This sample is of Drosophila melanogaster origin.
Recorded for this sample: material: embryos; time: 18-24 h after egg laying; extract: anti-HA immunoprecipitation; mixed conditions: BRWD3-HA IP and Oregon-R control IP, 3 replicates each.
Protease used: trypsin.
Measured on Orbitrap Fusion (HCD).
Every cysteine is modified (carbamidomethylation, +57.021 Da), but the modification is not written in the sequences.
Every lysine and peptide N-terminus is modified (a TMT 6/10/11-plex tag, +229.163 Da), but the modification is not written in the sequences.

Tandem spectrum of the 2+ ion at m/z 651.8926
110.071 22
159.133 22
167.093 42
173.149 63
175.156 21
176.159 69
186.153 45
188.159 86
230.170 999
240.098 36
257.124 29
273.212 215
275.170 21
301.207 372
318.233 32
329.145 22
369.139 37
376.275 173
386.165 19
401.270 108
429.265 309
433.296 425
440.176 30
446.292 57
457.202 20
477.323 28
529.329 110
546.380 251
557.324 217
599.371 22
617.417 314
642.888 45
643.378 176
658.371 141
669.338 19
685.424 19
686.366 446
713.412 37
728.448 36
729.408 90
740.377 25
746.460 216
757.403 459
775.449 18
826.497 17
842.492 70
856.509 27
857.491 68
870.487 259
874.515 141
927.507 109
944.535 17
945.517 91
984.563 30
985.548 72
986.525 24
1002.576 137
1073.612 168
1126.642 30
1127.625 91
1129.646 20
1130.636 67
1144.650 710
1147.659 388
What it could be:
- AQQQ(deam)ALGK | confident
Theoretical neutral mass: 1301.7709 Da; Precursor error: -0.2 ppm; Explained intensity: 71%; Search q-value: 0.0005; Protein match: Myosin heavy chain 95F (jar, Q01989); Location: 1053-1060; Neutral mass: 1301.771 Da; Order taken from the database: none
What each peak is:
- intact tag, 230.170
- b_5, 757.403
- b_4, 686.366
- y_2, 433.296
- b_1, 301.207
- y_4, 617.417
- b_2, 429.265
- b_6, 870.487
- y_3, 546.380
- b_3, 557.324
- y_5, 746.460
- a_1, 273.212
- p-NH3 2+, 643.378
- y_1, 376.275
- y_6, 874.515
- a_4, 658.371
- y_7, 1002.576
- a_3, 529.329
- b_7, 927.507
- a_2, 401.270
- a_5, 729.408
- y_7-NH3, 985.548
- a_6, 842.492
- y_6-NH3, 857.491
- p-H2O 2+, 642.888
- int(QQ), 257.124
- b_5-NH3, 740.377
- int(QQ(deam)A), 329.145
- int(QQQ(deam)A), 457.202
- int(QQQ(deam)), 386.165
- b_4-NH3, 669.338